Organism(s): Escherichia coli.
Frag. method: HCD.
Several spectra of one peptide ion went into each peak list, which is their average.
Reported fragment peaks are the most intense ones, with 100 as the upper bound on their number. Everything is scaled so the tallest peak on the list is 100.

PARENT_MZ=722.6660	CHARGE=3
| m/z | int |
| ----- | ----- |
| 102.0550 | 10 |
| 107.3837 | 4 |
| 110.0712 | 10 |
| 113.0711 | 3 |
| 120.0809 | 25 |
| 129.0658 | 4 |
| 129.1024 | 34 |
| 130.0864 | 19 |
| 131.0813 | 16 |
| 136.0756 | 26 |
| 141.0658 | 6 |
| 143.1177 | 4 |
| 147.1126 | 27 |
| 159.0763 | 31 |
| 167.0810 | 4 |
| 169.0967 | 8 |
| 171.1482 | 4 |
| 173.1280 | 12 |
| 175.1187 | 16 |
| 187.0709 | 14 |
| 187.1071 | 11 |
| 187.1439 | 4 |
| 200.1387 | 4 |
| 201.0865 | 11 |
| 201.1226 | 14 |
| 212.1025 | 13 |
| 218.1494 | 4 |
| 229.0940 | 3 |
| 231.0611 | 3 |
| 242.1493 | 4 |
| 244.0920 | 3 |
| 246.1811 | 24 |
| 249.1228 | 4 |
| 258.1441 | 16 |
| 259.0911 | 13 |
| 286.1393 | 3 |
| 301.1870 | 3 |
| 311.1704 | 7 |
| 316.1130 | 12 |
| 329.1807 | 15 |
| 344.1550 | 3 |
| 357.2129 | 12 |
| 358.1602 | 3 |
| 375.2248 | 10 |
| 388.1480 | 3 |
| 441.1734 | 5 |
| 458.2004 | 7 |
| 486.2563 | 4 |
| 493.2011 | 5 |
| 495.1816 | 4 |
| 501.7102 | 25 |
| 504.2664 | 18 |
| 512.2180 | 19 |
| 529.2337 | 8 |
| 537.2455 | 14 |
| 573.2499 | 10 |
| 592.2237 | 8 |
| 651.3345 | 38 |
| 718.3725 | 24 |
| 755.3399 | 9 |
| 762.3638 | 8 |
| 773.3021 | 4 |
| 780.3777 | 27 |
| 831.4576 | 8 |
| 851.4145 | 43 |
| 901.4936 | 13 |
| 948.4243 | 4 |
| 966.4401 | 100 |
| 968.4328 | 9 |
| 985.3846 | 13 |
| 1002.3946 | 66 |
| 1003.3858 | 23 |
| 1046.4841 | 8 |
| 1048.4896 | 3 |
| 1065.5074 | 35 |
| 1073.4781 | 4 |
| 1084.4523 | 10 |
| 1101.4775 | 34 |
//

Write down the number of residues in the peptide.
Residues: 20.

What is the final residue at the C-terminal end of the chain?
Lysine (K).

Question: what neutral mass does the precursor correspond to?
Evaluating 3 × (m/z − 1.00728) gives 2164.976 Da.

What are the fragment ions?
147.1126,y1 +K
246.1811,y2 +V
375.2248,y3 +E
504.2664,y4 +E
651.3345,y5 +F
780.3777,y6 +E
851.4145,y7 +A
966.4401,y8 +D
1065.5074,y9 +V
755.3399,y13++
159.0763,b2 +AS
344.1550,b4 +AN
458.2004,b5 +N
529.2337,b6 +A
501.7102,b10++
1101.4775,b11 +V
129.1024,y1-H2O
130.0864,y1-NH3
357.2129,y3-H2O
486.2563,y4-H2O
762.3638,y6-H2O
948.4243,y8-H2O
1048.4896,y9-NH3
141.0658,b2-H2O
212.1025,b3-H2O
441.1734,b5-NH3
985.3846,b10-NH3
493.2011,b10-NH3++
1084.4523,b11-NH3
131.0813,a2
1073.4781,a11
187.0709,int. DA
200.1387,int. AK
201.0865,int. AE
229.0940,int. NN
231.0611,int. DD
259.0911,int. EE
286.1393,int. VDA
316.1130,int. DAE
358.1602,int. EEV
102.0550,immonium E
120.0809,immonium F

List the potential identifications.
1) ASANNAKDDDVVDAEFEEVK (confidence 99%)

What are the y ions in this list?
y1, y2, y3, y4, y5, y6, y7, y8, y9 and y13.

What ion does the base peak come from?
m/z 966.4401 is due to y8, that is, the last 8 residues (DAEFEEVK), charge 1+.